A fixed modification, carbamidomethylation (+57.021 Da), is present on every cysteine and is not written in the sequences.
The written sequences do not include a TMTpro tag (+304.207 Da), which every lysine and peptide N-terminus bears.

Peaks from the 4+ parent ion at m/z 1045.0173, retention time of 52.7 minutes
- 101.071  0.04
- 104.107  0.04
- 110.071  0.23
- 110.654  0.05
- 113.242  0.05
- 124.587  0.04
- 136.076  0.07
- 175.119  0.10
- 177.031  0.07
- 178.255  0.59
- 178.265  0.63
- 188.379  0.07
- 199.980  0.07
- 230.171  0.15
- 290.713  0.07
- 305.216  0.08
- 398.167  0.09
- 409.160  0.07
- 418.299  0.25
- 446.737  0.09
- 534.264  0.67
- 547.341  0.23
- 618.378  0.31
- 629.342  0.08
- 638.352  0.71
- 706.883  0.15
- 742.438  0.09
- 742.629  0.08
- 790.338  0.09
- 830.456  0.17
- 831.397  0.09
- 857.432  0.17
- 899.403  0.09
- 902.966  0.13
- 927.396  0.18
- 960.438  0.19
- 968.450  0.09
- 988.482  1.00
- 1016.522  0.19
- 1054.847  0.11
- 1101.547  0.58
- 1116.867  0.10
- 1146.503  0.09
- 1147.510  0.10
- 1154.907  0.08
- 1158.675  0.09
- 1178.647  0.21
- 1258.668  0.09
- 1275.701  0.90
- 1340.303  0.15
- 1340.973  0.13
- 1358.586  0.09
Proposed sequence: LEAPDADELPRSDFDPGQDTYQHPPKDSSGQR
Estimated confidence: 90%
Competing matches: none close
Mods: only the fixed ones
Elemental formula: C167[13C]14H276N46[15N]4O63
Calculated mass: 4176.0281 Da
Share of listed intensity explained: 63%
Bonds covered: 13 of 31
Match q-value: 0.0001
From protein: Aconitate hydratase, mitochondrial (Aco2, Q99KI0)
Protein positions: 524-555
Observed mass: 4176.040 Da
Order not shown by the fragments: P4-D5, A6-D7, E8-D13, F14-D15, P16-D19, T20-Q22, P25-D27, S28-Q31
Ion assignments: 988.48 is b15²⁺; 1275.70 is y9; 638.35 is y9²⁺; 534.26 is y5; 1101.55 is y17²⁺; 618.38 is b3; 418.30 is b1; 110.07 is immonium H; 547.34 is b2; 1178.65 is y8; 1016.52 is b7; 830.46 is b5; 857.43 is b13²⁺; 706.88 is y10²⁺; 902.97 is y13²⁺; 175.12 is y1; 398.17 is internal-DPGQ; 742.44 is internal-PPKD; 305.22 is intact tag; 629.34 is y9-H2O²⁺; 136.08 is immonium Y; 101.07 is immonium Q

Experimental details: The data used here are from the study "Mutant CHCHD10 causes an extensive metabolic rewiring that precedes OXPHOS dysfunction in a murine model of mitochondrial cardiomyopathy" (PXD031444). Sample: Mus musculus. Recorded for this sample: material: heart. The peptides result from digestion with trypsin. Spectra from Orbitrap Fusion Lumos, fragmentation method HCD.